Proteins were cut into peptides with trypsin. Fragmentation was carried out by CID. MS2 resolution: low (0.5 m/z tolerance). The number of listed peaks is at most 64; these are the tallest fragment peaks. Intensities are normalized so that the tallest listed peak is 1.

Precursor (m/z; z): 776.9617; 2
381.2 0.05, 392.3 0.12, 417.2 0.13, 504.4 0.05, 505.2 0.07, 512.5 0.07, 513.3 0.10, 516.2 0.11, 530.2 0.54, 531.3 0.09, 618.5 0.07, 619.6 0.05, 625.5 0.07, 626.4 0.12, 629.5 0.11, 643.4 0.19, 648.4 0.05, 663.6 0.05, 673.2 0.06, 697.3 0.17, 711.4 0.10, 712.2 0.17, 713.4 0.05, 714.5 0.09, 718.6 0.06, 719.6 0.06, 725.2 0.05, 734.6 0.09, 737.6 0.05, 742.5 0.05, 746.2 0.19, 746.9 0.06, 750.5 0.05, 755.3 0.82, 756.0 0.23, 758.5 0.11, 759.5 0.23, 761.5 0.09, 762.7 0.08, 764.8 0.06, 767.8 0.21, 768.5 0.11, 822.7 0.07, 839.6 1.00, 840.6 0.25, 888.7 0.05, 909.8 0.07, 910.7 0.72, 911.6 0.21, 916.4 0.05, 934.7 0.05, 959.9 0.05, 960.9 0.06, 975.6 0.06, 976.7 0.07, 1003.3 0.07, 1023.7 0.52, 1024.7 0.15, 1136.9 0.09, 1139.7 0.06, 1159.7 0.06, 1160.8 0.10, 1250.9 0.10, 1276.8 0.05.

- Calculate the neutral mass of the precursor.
  1551.909 Da, obtained as 2 × (m/z − 1.00728).

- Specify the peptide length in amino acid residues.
  14 residues.

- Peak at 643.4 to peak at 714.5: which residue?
  They sit 71.1 apart, and that matches alanine (A) (residue mass 71.0).

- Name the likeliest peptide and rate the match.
  [Carbamyl]-STANLLAPIIVNRK (confidence 0.85); alternatively anything else (confidence 0.15)

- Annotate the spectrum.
  b4 or y3 = 417.2, b5-NH3 = 513.3, y4 = 516.2, b5 = 530.2, b5 iso1 = 531.3, b6-H2O = 625.5, b6-NH3 = 626.4, y5 = 629.5, b6 = 643.4, b7-NH3 = 697.3, y13^2+ = 712.2, b7 = 714.5, y6 = 742.5, parent-H2O^2+ = 767.8, y7 = 839.6, y7 iso1 = 840.6, y8 = 910.7, y8 iso1 = 911.6, y9 = 1023.7, y9 iso1 = 1024.7, y10 = 1136.9, y11 = 1250.9

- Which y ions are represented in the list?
  y4, y5, y6, y7, y8, y9, y10, y11 and y13.